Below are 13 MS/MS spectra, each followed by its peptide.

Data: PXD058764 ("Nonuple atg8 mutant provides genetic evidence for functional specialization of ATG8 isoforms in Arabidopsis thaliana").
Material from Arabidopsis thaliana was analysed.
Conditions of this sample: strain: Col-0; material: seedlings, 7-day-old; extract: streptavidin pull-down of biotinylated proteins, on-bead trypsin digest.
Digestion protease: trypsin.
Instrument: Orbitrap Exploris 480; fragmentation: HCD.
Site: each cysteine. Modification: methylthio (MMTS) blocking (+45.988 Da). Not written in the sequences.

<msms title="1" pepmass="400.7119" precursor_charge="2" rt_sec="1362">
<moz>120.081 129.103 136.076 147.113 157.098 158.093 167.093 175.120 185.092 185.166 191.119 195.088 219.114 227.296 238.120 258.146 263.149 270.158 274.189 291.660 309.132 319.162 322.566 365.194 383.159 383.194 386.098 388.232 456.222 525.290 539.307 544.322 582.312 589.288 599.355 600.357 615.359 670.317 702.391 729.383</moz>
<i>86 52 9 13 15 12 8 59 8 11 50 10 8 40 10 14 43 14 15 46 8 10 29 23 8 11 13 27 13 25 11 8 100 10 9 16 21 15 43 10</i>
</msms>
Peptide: AFGHNVR (99%)
Monoisotopic mass: 799.4089 Da
Mass error: +0.4 ppm
Share of listed intensity explained: 57%
Precursor neutral mass: 799.409 Da
Peak assignments: 175.120 = y1, 274.189 = y2, 388.232 = y3, 525.290 = y4, 263.149 = y4 2+, 582.312 = y5, 291.660 = y5 2+, 729.383 = y6, 365.194 = y6 2+, 219.114 = b2, 158.093 = y1-NH3, 191.119 = a2, 167.093 = int GH-CO, 195.088 = int GH, 309.132 = int GHN, 120.081 = F immonium

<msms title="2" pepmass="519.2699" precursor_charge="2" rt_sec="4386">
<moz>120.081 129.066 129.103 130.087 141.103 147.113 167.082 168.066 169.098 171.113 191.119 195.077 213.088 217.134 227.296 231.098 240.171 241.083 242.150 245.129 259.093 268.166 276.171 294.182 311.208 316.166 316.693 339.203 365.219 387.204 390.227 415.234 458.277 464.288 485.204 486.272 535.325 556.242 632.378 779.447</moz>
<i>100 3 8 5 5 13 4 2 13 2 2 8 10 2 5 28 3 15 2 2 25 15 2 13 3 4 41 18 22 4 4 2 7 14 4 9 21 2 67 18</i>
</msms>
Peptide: EEFPAVAFK (99%)
Monoisotopic mass: 1036.5229 Da
Mass error: +2.2 ppm
Share of listed intensity explained: 90%
Precursor neutral mass: 1036.525 Da
Peak assignments: 147.113 = y1, 294.182 = y2, 365.219 = y3, 464.288 = y4, 535.325 = y5, 268.166 = y5 2+, 632.378 = y6, 316.693 = y6 2+, 779.447 = y7, 390.227 = y7 2+, 259.093 = b2, 129.103 = y1-H2O, 130.087 = y1-NH3, 276.171 = y2-H2O, 241.083 = b2-H2O, 485.204 = b4-H2O, 556.242 = b5-H2O, 231.098 = a2, 141.103 = int PA-CO, 169.098 = int PA, 171.113 = int AV, 217.134 = int FP-CO, 242.150 = int AVA, 245.129 = int FP, 316.166 = int FPA, 339.203 = int PAVA, 415.234 = int FPAV, 486.272 = int PAVAF, 120.081 = F immonium

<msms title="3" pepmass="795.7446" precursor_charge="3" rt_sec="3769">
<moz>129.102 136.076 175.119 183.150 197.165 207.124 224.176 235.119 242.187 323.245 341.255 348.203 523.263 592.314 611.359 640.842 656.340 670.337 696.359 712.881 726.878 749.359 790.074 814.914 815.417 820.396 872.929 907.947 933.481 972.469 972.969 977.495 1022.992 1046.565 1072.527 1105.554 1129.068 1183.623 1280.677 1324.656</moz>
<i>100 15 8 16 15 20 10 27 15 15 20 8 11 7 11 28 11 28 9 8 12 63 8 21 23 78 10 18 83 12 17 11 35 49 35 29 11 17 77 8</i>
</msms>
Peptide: KLVTEADGYQPHLIAPEQGYR (99%)
Monoisotopic mass: 2384.2125 Da
Mass error: -0.2 ppm
Share of listed intensity explained: 82%
Precursor neutral mass: 2384.212 Da
Peak assignments: 175.119 = y1, 523.263 = y4, 749.359 = y6, 820.396 = y7, 933.481 = y8, 1046.565 = y9, 1183.623 = y10, 592.314 = y10 2+, 1280.677 = y11, 640.842 = y11 2+, 814.914 = y14 2+, 907.947 = y16 2+, 972.469 = y17 2+, 1022.992 = y18 2+, 1072.527 = y19 2+, 1129.068 = y20 2+, 242.187 = b2, 341.255 = b3, 977.495 = b9, 1105.554 = b10, 670.337 = b12 2+, 726.878 = b13 2+, 696.359 = y12-NH3 2+, 224.176 = b2-H2O, 323.245 = b3-H2O, 790.074 = prec-NH3 3+, 207.124 = int PH-CO, 235.119 = int PH, 348.203 = int PHL, 136.076 = Y immonium, 815.417 = y14 2+ 13C, 972.969 = y17 2+ 13C

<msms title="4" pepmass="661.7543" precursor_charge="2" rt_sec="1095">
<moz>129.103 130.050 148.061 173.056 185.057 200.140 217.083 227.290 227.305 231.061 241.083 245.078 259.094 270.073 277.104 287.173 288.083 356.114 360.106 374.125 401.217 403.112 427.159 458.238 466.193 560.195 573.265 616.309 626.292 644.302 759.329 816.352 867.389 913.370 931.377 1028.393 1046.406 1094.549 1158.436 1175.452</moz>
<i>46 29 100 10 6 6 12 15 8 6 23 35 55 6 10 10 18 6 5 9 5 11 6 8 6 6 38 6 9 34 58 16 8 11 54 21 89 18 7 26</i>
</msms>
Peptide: KASGGGDADGDDEE (99%)
Monoisotopic mass: 1321.4906 Da
Mass error: +2.6 ppm
Share of listed intensity explained: 82%
Precursor neutral mass: 1321.494 Da
Peak assignments: 148.061 = y1, 277.104 = y2, 200.140 = b2, 287.173 = b3, 401.217 = b5, 458.238 = b6, 573.265 = b7, 644.302 = b8, 759.329 = b9, 816.352 = b10, 931.377 = b11, 466.193 = b11 2+, 1046.406 = b12, 1175.452 = b13, 130.050 = y1-H2O, 259.094 = y2-H2O, 374.125 = y3-H2O, 626.292 = b8-H2O, 913.370 = b11-H2O, 1028.393 = b12-H2O, 616.309 = a8, 173.056 = int GD, 217.083 = int DE-CO, 231.061 = int DD, 245.078 = int DE, 288.083 = int DGD, 360.106 = int DDE, 403.112 = int DGDD

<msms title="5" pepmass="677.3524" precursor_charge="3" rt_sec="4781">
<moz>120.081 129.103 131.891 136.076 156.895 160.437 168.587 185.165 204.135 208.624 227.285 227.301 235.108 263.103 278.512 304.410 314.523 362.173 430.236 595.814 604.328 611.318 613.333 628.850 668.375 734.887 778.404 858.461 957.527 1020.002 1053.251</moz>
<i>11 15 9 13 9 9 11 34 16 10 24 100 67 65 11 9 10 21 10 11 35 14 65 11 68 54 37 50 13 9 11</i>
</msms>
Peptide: DFVISPDGNKVPVSELEGK (90%)
Monoisotopic mass: 2029.0368 Da
Mass error: -0.7 ppm
Share of listed intensity explained: 45%
Precursor neutral mass: 2029.035 Da
Peak assignments: 204.135 = y2, 858.461 = y8, 957.527 = y9, 628.850 = y12 2+, 734.887 = y14 2+, 778.404 = y15 2+, 263.103 = b2, 362.173 = b3, 129.103 = y1-H2O, 235.108 = a2, 611.318 = int PDGNKV, 120.081 = F immonium

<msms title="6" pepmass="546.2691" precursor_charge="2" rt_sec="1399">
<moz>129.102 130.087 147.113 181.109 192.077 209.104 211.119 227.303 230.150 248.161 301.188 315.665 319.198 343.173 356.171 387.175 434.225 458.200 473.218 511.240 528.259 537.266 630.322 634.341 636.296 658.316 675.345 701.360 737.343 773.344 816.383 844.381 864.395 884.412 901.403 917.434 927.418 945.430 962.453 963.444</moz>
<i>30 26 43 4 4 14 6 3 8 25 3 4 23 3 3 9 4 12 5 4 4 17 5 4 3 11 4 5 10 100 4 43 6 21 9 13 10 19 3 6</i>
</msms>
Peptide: ARDDSLDATK (99%)
Monoisotopic mass: 1090.5255 Da
Mass error: -1.7 ppm
Share of listed intensity explained: 81%
Precursor neutral mass: 1090.524 Da
Peak assignments: 147.113 = y1, 248.161 = y2, 319.198 = y3, 434.225 = y4, 634.341 = y6, 864.395 = y8, 343.173 = b3, 458.200 = b4, 658.316 = b6, 773.344 = b7, 387.175 = b7 2+, 844.381 = b8, 945.430 = b9, 473.218 = b9 2+, 129.102 = y1-H2O, 130.087 = y1-NH3, 230.150 = y2-H2O, 301.188 = y3-H2O, 211.119 = b2-NH3, 927.418 = b9-H2O, 630.322 = a6, 816.383 = a8, 917.434 = a9, 537.266 = prec-H2O 2+

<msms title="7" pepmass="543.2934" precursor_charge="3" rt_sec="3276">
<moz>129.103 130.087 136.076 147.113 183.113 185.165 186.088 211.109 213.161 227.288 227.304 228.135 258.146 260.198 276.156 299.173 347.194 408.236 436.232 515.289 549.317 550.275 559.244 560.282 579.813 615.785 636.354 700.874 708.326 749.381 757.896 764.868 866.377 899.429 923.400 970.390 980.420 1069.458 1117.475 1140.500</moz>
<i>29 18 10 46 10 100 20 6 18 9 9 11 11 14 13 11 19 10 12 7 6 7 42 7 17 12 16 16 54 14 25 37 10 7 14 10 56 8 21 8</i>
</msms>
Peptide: LNELENQREEILK (99%)
Monoisotopic mass: 1626.8577 Da
Mass error: +0.4 ppm
Share of listed intensity explained: 29%
Precursor neutral mass: 1626.858 Da
Peak assignments: 147.113 = y1, 260.198 = y2, 515.289 = y8 2+, 579.813 = y9 2+, 636.354 = y10 2+, 700.874 = y11 2+, 757.896 = y12 2+, 228.135 = b2, 129.103 = y1-H2O, 130.087 = y1-NH3, 749.381 = y12-NH3 2+, 211.109 = b2-NH3

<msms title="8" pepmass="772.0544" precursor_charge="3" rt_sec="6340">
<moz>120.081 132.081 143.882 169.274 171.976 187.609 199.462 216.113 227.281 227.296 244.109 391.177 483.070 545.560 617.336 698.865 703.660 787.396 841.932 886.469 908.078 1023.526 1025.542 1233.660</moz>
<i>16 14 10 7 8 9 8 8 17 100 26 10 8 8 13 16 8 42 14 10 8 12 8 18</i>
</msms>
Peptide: GWFLEGIDYPIHVPVSEAER (90%)
Monoisotopic mass: 2313.1430 Da
Mass error: -0.7 ppm
Share of listed intensity explained: 43%
Precursor neutral mass: 2313.141 Da
Peak assignments: 787.396 = y7, 886.469 = y8, 1023.526 = y9, 1233.660 = y11, 617.336 = y11 2+, 698.865 = y12 2+, 244.109 = b2, 391.177 = b3, 216.113 = a2, 120.081 = F immonium

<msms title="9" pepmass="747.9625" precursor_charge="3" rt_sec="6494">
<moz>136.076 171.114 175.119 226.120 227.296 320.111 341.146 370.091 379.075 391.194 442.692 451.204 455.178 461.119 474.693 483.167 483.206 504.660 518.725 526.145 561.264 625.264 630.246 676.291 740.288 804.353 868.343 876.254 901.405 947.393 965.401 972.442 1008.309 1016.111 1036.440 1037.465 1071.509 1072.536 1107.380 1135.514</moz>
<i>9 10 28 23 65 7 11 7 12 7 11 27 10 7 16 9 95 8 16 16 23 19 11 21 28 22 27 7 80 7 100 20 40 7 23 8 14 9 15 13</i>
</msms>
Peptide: LGCYFCNDVVAPQDSM[Oxidation]TDR (99%)
Monoisotopic mass: 2240.8669 Da
Mass error: -0.5 ppm
Share of listed intensity explained: 87%
Precursor neutral mass: 2240.866 Da
Peak assignments: 175.119 = y1, 391.194 = y3, 625.264 = y5, 740.288 = y6, 868.343 = y7, 965.401 = y8, 483.206 = y8 2+, 1036.440 = y9, 518.725 = y9 2+, 1135.514 = y10, 171.114 = b2, 320.111 = b3, 483.167 = b4, 630.246 = b5, 1008.309 = b8, 1107.380 = b9, 561.264 = y5-CH4SO, 676.291 = y6-CH4SO, 804.353 = y7-CH4SO, 901.405 = y8-CH4SO, 947.393 = y8-H2O, 451.204 = y8-CH4SO 2+, 474.693 = y8-NH3 2+, 972.442 = y9-CH4SO, 1071.509 = y10-CH4SO, 876.254 = b7-NH3, 455.178 = a4, 226.120 = int PQ, 341.146 = int PQD, 370.091 = int GCY, 379.075 = int CND, 526.145 = int FCND, 136.076 = Y immonium

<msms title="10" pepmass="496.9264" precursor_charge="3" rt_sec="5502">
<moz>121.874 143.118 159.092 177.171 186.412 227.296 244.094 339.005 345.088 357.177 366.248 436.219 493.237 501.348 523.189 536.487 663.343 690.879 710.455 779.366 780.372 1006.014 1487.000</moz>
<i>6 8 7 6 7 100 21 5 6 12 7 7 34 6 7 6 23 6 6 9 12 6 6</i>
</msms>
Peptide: DQILDQLGLGSSSR (90%)
Monoisotopic mass: 1487.7580 Da
Mass error: -0.4 ppm
Share of listed intensity explained: 31%
Precursor neutral mass: 1487.757 Da
Peak assignments: 436.219 = y4, 493.237 = y5, 663.343 = y7, 244.094 = b2, 357.177 = b3

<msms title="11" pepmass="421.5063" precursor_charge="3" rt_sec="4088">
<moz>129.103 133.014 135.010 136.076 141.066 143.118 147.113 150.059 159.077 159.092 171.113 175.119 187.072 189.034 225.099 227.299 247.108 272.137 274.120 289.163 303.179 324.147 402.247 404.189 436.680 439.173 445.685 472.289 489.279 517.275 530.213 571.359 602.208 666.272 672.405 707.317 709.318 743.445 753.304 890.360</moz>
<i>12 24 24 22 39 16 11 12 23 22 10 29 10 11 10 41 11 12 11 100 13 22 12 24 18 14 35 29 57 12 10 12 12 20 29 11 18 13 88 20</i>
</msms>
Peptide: ADWHSCLDNR (99%)
Monoisotopic mass: 1261.4968 Da
Mass error: +0.2 ppm
Share of listed intensity explained: 51%
Precursor neutral mass: 1261.497 Da
Peak assignments: 175.119 = y1, 289.163 = y2, 404.189 = y3, 517.275 = y4, 666.272 = y5, 753.304 = y6, 890.360 = y7, 445.685 = y7 2+, 187.072 = b2, 272.137 = y2-NH3, 436.680 = y7-H2O 2+, 530.213 = y8-NH3 2+, 159.077 = a2, 225.099 = int HS, 324.147 = int WH, 439.173 = int DWH, 159.092 = W immonium

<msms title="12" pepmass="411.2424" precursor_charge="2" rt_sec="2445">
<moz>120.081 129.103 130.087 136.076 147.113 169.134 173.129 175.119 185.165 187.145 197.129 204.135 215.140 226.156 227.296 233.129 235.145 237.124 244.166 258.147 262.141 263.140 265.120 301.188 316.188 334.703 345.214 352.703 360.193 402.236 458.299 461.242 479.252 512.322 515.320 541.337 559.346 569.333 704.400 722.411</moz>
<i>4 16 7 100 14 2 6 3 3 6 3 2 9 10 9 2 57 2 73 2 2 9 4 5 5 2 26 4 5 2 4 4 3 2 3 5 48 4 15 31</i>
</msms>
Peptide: VYTITPK (99%)
Monoisotopic mass: 820.4695 Da
Mass error: +1.0 ppm
Share of listed intensity explained: 88%
Precursor neutral mass: 820.470 Da
Peak assignments: 147.113 = y1, 244.166 = y2, 345.214 = y3, 458.299 = y4, 559.346 = y5, 722.411 = y6, 263.140 = b2, 129.103 = y1-H2O, 130.087 = y1-NH3, 226.156 = y2-H2O, 541.337 = y5-H2O, 704.400 = y6-H2O, 352.703 = y6-H2O 2+, 235.145 = a2, 402.236 = prec-H2O 2+, 187.145 = int TI-CO, 197.129 = int TI-H2O, 215.140 = int TI, 237.124 = int YT-CO, 265.120 = int YT, 316.188 = int TIT, 479.252 = int YTIT, 136.076 = Y immonium

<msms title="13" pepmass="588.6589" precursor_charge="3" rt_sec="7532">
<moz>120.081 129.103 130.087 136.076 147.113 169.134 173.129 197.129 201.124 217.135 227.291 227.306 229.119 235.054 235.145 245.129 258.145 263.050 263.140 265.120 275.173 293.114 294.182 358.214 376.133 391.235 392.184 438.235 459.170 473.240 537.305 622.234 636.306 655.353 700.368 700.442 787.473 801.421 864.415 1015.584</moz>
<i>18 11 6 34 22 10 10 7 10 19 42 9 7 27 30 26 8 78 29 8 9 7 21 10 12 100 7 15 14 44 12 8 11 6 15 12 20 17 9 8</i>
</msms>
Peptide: VYEPFLDLSLPVPFK (99%)
Monoisotopic mass: 1762.9546 Da
Mass error: +0.2 ppm
Share of listed intensity explained: 62%
Precursor neutral mass: 1762.955 Da
Peak assignments: 147.113 = y1, 294.182 = y2, 391.235 = y3, 700.442 = y6, 787.473 = y7, 1015.584 = y9, 263.140 = b2, 392.184 = b3, 636.306 = b5, 864.415 = b7, 129.103 = y1-H2O, 130.087 = y1-NH3, 245.129 = b2-H2O, 235.145 = a2, 169.134 = int PV-CO, 173.129 = int LS-CO, 197.129 = int PV, 201.124 = int LS, 229.119 = int LD, 265.120 = int YE-CO, 293.114 = int YE, 358.214 = int PFL, 473.240 = int PFLD, 120.081 = F immonium, 136.076 = Y immonium